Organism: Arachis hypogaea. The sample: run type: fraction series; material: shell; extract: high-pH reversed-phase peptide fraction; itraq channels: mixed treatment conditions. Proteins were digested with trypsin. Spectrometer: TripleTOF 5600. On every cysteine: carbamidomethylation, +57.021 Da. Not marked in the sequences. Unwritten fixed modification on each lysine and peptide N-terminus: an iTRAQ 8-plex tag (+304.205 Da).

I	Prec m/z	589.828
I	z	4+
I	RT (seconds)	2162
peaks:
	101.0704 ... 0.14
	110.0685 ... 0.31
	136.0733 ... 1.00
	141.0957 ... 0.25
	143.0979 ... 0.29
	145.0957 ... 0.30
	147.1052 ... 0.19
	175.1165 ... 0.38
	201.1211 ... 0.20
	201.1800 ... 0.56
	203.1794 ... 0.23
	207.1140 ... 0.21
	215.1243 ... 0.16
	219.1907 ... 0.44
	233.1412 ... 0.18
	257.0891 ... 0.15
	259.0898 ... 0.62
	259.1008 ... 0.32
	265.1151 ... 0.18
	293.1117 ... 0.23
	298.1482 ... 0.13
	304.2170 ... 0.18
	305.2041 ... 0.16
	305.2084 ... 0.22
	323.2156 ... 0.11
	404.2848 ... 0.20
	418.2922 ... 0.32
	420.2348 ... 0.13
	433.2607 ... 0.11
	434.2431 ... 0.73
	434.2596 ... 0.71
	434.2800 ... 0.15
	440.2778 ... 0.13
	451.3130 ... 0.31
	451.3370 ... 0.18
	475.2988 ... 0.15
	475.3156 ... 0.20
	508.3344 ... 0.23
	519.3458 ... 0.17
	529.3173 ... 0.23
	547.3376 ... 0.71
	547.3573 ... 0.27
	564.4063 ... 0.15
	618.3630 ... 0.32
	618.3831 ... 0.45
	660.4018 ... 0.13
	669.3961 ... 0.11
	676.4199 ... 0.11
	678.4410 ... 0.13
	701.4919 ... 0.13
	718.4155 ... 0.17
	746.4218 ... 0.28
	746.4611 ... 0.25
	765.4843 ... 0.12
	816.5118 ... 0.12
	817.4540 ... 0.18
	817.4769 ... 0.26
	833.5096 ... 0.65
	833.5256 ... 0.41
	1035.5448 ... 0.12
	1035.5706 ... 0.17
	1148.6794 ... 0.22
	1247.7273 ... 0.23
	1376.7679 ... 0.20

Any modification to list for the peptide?
Negative.

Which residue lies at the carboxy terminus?
R, arginine.

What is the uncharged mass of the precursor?
From (m/z − 1.00728) × 4 we get 2355.283 Da.

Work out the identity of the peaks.
175.1165 = y1 +R, 304.2170 = y2^2 +K, 833.5096 = y4 +PE, 1035.5706 = y6 +SD, 1148.6794 = y7 +L, 1247.7273 = y8 +V, 1376.7679 = y9 +E, 434.2596 = b1 +E, 547.3376 = b2 +L, 618.3831 = b3 +A, 746.4218 = b4 +Q, 817.4769 = b5 +A, 519.3458 = a2, 101.0704 = immonium Q, 136.0733 = immonium Y

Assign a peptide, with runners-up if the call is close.
ELAQAYEVLSDPEKR
Estimated probability: 99%

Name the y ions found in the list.
y1, y2, y4, y6, y7, y8 and y9.

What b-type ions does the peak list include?
b1, b2, b3, b4 and b5.

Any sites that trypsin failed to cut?
1, located after K14.